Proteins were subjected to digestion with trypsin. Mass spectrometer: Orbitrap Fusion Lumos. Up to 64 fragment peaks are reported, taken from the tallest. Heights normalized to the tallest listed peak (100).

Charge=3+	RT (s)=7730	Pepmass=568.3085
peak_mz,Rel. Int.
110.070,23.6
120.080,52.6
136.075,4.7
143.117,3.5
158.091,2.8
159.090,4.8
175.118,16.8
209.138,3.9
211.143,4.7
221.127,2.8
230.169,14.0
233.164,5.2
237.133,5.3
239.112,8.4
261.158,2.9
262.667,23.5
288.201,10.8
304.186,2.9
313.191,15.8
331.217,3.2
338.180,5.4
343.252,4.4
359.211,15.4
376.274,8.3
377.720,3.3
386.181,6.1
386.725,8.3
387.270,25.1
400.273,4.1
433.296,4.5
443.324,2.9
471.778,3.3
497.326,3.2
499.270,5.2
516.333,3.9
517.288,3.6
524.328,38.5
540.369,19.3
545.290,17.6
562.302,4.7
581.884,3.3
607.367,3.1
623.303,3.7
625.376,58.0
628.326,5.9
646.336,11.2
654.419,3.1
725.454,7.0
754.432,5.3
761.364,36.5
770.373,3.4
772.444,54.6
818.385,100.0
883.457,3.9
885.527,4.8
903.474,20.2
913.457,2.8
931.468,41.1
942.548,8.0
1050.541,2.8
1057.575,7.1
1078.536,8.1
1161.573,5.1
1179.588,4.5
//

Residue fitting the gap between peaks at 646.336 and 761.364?
For a gap of 115.028, the match is aspartate (D), with residue mass 115.027.

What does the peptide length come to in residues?
Length: 12 residues.

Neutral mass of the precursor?
1701.904 Da, obtained as 3 × (m/z − 1.00728).

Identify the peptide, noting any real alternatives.
[TMT6plex]-EWTDGLFTHVLR, 99%

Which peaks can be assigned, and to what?
imm(H) at 110.07, imm(F) at 120.08, y1-NH3 at 158.09, imm(W) at 159.09, y1 at 175.12, HV-CO internal at 209.14, intact tag at 230.17, LF-CO internal at 233.16, HV internal at 237.13, TH internal at 239.11, LF internal at 261.16, y4++ at 262.67, y2 at 288.20, y5-H2O++ at 304.19, y5++ at 313.19, a1 at 331.22, THV internal at 338.18, b1 at 359.21, y6-H2O++ at 377.72, FTH internal at 386.18, y6++ at 386.73, y3 at 387.27, y8++ at 471.78, y4 at 524.33, b2 at 545.29, precursor-H2O+++ at 562.30, y5-H2O at 607.37, y5 at 625.38, b3-H2O at 628.33, b3 at 646.34, y6-H2O at 754.43, b4 at 761.36, y6 at 772.44, b5 at 818.39, y7 at 885.53, a6 at 903.47, b6-H2O at 913.46, b6 at 931.47, y8 at 942.55, a7 at 1050.54, y9 at 1057.58, b7 at 1078.54, b8-H2O at 1161.57, b8 at 1179.59

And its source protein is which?
AAA+ ATPase domain-containing protein (DYNC1H1, A0ABI7XU61), residues 2274 to 2285.

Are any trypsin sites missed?
No missed sites.

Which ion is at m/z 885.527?
m/z 885.527 represents y7, namely the last 7 residues (LFTHVLR), charge 1+.

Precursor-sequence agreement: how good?
Theoretical m/z 568.3087; mass error -0.3 ppm.